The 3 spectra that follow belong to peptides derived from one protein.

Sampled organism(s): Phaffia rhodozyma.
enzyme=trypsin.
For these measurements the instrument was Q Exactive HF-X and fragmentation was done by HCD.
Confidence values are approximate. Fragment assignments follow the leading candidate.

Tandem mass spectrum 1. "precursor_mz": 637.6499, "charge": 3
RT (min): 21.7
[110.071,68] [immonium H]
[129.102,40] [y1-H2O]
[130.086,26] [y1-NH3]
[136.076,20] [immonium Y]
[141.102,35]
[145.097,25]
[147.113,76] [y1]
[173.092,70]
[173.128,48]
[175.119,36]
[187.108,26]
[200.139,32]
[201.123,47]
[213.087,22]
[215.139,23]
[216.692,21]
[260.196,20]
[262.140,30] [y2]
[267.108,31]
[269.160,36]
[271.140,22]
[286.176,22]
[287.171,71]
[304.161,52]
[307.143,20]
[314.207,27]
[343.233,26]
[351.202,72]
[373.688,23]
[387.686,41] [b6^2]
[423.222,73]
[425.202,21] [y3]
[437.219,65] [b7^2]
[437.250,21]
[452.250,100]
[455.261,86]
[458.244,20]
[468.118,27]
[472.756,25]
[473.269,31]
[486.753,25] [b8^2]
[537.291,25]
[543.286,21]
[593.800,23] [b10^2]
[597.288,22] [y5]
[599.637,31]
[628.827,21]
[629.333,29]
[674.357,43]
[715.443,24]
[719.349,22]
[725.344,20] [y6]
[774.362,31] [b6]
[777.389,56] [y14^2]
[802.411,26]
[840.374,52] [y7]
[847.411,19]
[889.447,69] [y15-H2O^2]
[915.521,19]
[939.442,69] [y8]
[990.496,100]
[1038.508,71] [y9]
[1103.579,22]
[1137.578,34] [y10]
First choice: DK(+114.04)AAHHVVVDQATYDK
Estimated confidence: near certain, 99%
Close rivals: none found

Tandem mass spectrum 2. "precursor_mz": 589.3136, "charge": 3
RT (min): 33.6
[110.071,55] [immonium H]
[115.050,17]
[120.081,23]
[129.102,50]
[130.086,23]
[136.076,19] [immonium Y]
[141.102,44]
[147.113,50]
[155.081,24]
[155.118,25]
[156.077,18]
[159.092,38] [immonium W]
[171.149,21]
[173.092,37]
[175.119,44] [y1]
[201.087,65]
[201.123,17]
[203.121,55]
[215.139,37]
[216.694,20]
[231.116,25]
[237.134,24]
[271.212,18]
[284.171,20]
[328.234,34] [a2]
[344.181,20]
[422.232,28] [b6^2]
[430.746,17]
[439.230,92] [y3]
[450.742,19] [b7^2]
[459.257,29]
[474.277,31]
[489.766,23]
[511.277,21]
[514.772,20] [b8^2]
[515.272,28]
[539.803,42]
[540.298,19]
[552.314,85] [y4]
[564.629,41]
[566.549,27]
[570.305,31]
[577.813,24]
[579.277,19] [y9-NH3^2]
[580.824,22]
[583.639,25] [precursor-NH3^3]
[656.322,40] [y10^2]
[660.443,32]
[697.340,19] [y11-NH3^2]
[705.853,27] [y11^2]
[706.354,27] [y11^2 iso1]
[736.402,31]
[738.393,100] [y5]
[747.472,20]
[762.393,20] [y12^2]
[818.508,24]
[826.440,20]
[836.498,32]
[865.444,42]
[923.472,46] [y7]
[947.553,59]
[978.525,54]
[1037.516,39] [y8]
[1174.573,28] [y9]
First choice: K(+114.04)IVHHNGQWIYTR
Estimated confidence: near certain, 99%
Close rivals: none found

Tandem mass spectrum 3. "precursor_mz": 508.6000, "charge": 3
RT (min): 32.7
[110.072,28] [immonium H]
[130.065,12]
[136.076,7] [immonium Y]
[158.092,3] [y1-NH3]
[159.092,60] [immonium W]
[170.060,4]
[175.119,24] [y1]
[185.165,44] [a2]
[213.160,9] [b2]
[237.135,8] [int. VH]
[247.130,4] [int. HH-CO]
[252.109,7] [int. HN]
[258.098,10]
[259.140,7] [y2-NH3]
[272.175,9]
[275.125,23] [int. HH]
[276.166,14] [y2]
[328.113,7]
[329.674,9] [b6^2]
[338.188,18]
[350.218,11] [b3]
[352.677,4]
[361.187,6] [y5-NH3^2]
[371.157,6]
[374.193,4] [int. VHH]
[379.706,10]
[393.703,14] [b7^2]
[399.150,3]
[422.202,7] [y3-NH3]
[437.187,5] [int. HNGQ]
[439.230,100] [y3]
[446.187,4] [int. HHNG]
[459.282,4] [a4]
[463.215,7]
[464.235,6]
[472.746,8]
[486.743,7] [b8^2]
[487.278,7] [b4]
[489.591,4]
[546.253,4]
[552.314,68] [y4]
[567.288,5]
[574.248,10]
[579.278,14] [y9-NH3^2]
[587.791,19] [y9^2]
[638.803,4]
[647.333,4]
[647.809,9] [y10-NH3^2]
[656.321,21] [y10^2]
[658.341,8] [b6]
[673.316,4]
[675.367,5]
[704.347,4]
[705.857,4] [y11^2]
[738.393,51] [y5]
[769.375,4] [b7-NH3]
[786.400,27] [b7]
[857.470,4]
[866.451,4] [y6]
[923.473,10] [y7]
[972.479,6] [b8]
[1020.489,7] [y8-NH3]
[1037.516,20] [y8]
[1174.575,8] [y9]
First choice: IVHHNGQWIYTR
Estimated confidence: near certain, 99%
Close rivals: none found

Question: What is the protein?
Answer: 40S ribosomal protein S25 (A0A0F7STQ1).

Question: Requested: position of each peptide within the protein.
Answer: DKAAHHVVVDQATYDK (27-42), KIVHHNGQWIYTR (84-96), IVHHNGQWIYTR (85-96).

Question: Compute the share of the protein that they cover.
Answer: 28% of the sequence (29 out of 103 residues).